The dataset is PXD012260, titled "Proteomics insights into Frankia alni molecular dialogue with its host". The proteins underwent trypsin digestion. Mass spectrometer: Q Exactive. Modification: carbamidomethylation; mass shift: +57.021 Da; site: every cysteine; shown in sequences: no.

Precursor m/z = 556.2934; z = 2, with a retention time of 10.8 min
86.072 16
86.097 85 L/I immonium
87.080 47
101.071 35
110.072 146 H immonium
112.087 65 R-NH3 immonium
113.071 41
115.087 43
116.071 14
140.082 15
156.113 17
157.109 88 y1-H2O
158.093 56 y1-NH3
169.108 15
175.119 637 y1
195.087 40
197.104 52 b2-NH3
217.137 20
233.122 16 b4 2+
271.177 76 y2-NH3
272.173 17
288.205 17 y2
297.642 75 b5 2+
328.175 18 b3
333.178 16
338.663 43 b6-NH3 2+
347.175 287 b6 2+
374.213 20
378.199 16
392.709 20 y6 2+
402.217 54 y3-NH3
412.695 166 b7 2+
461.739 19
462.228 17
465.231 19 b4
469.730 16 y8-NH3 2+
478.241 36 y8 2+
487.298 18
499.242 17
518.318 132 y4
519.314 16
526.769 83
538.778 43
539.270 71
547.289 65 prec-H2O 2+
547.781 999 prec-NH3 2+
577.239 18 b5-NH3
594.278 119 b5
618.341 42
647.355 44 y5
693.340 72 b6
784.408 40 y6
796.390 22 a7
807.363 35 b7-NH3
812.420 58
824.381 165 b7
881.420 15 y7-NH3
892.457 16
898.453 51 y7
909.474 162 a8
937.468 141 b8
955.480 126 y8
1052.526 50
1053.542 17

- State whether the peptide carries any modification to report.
  Negative.

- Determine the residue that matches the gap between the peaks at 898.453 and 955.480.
  Difference 57.027, in line with glycine (G) (residue mass 57.021).

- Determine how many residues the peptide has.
  Number of residues: 9.

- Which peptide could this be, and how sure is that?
  #1 RGNHEVMIR	near certain
Apparently also in the isolation window: ATQGHMIAQR (2+), giving 374.213 (y3), 487.298 (y4), 618.341 (y5), 812.420 (y7)